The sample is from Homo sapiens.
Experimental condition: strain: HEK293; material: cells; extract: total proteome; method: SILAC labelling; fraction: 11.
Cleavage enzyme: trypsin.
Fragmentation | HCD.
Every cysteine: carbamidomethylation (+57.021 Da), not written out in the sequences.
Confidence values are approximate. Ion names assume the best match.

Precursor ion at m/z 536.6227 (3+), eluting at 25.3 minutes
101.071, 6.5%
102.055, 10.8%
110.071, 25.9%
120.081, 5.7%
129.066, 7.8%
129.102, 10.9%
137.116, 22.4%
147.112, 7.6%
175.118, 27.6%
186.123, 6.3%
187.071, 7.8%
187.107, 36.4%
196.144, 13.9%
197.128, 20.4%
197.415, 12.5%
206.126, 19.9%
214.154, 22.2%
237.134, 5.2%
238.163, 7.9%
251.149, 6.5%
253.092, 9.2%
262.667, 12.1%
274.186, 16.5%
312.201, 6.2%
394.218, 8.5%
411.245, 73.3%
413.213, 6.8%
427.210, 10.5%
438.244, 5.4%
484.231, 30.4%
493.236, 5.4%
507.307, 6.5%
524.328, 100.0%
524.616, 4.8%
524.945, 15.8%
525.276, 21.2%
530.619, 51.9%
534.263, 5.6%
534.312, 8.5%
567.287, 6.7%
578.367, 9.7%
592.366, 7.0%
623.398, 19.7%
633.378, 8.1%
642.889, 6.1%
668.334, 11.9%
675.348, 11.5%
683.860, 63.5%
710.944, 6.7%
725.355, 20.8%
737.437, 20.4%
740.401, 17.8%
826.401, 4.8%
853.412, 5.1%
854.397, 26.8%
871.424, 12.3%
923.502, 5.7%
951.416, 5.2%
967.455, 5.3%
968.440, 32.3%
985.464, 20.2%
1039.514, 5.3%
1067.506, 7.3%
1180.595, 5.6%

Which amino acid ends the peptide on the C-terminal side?
Arginine, R.

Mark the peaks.
y1 +R	175.118
y2 +V	274.186
y3 +H	411.245
y3(2+)	206.126
y4 +L	524.328
y4(2+)	262.667
y5 +V	623.398
y5(2+)	312.201
y6 +N	737.437
y8 +GE	923.502
y12(2+)	683.860
y13(2+) +I	740.401
b8	871.424
b9 +N	985.464
b9(2+)	493.236
y3-17	394.218
y4-17	507.307
y12-17(2+)	675.348
b4-17	438.244
b5-17	567.287
b6-17	668.334
b7-17	725.355
b8-18	853.412
b8-17	854.397
b8-18(2+)	427.210
b9-18	967.455
b9-17	968.440
b9-18(2+)	484.231
b10-17	1067.506
b11-17	1180.595
a1	101.071
a2	214.154
precursor-18(3+)	530.619
internal GE	187.071
internal HV	237.134
internal LH	251.149
Imm-E	102.055
Imm-H	110.071

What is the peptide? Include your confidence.
QIGRETGENVLHVR
Conf.: firm

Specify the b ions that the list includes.
b8 and b9.

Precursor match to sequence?
theoretical_mz=536.6253; error=-4.8 ppm.

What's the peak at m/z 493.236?
The identity of the m/z 493.236 peak is b9(2+): the first 9 residues (QIGRETGEN), charge 2+.